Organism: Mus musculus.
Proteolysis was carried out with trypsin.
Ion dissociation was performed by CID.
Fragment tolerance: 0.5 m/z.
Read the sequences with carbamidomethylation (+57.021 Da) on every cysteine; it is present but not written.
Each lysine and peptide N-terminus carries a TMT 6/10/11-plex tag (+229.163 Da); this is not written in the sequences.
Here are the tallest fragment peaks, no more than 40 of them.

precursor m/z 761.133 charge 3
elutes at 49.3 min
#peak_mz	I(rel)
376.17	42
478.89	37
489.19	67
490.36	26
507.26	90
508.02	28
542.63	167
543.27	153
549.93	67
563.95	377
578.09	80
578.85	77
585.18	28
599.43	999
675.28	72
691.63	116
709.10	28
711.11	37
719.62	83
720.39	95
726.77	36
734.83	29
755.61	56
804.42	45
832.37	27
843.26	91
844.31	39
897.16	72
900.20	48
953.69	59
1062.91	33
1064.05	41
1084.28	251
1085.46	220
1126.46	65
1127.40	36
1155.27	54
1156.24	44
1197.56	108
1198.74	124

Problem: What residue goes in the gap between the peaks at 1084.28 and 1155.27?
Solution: Measured gap 70.99 versus residue mass 71.04: a match to alanine (A).

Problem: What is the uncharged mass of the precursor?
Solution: The value is 2280.377 Da, the product of (m/z − 1.00728) and 3.

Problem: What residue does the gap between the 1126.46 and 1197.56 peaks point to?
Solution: The interval measures 71.10 and matches alanine (A), residue mass 71.04.

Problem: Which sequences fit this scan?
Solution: KLQQGIAPSGPAGELK (confidence 99%)

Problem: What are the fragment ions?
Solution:
376.17 → y1
489.19 → y2
675.28 → y4
843.26 → y6
900.20 → y7
1084.28 → y9
542.63 → y9^2
1155.27 → y10
578.09 → y10^2
507.26 → b5^2
1126.46 → b6
563.95 → b6^2
1197.56 → b7
599.43 → b7^2
691.63 → b9^2
720.39 → b10^2
832.37 → b13^2
490.36 → y2 13C
844.31 → y6 13C
1127.40 → b6 13C
1156.24 → y10 13C

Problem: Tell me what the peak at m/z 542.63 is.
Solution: The signal at m/z 542.63 corresponds to y9^2, namely the last 9 residues (PSGPAGELK), charge 2+.

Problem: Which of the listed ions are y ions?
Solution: y1, y2, y4, y6, y7, y9 and y10.

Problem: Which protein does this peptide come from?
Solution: Nucleobindin-2 (Nucb2, P81117), residues 400 to 415.